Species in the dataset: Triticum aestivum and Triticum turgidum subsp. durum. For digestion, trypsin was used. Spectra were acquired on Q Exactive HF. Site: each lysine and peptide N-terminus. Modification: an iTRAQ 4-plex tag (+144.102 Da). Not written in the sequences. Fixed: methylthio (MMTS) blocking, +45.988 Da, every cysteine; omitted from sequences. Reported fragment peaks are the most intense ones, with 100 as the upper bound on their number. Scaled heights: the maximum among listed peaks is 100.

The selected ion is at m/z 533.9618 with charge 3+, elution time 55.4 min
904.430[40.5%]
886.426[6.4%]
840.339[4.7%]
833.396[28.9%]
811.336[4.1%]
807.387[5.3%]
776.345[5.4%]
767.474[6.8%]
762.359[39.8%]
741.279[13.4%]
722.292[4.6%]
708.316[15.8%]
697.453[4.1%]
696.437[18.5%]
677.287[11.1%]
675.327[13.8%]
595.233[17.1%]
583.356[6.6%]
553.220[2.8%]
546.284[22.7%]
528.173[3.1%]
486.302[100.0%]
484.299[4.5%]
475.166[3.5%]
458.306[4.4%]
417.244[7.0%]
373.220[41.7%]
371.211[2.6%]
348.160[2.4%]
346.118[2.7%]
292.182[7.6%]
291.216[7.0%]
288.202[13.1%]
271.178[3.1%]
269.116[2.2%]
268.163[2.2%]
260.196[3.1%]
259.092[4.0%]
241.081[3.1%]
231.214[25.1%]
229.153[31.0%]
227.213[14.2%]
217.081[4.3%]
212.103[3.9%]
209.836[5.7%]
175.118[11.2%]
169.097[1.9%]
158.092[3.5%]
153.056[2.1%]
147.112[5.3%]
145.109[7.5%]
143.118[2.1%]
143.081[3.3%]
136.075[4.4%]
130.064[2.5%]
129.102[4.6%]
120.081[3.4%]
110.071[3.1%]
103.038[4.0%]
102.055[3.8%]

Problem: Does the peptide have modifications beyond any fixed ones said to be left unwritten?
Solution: No modifications to list.

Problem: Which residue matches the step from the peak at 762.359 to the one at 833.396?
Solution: Gap: 71.037 | Match: alanine (A) | Residue mass: 71.037

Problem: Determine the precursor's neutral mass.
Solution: With 1.00728 as the proton mass, (m/z − 1.00728) × 3 = 1598.864 Da.

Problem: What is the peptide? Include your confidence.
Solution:
  IDIPIAASEEELR [99%]

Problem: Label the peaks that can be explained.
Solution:
mz,ion
102.055,imm(E)
143.081,AA internal
145.109,intact tag
158.092,y1-NH3
175.118,y1
217.081,SE internal
241.081,EE-H2O internal
259.092,EE internal
271.178,y2-NH3
288.202,y2
373.220,b2
417.244,y3
458.306,a3
475.166,SEEE internal
486.302,b3
546.284,y4
583.356,b4
675.327,y5
696.437,b5
762.359,y6
767.474,b6
833.396,y7
886.426,y8-H2O
904.430,y8

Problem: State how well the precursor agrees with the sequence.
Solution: Referenced to the computed m/z of 533.9619, the error is -0.1 ppm.

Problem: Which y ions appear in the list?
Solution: y1, y2, y3, y4, y5, y6, y7 and y8.

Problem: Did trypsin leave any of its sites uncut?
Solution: Zero.